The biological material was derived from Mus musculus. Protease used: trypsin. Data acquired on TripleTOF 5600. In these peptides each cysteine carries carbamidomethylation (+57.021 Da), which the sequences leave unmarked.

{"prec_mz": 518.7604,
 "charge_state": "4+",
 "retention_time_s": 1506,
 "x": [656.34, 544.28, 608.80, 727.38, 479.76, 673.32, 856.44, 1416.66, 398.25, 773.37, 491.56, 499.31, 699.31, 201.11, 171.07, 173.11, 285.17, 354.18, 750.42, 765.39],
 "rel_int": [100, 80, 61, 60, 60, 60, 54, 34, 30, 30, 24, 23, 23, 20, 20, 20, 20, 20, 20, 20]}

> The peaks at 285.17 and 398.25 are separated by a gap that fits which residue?
Delta = 113.08; match: leucine or isoleucine (L/I) (residue mass 113.08).

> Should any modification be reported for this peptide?
Nope.

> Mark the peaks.
y8^2 479.76, y9^2 544.28, y10^2 608.80, y11^2 673.32, y12 1416.66, y13^2 773.37, b2 285.17, b3 398.25, b5 656.34, b6 727.38

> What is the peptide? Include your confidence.
RQLEEAEEESQRINANR (confident)

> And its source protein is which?
Myosin-11 (Myh11, Q69ZX3), residues 1896 to 1912.

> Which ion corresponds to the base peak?
Peak m/z 656.34 -> b5: the first 5 residues (RQLEE), charge 1+.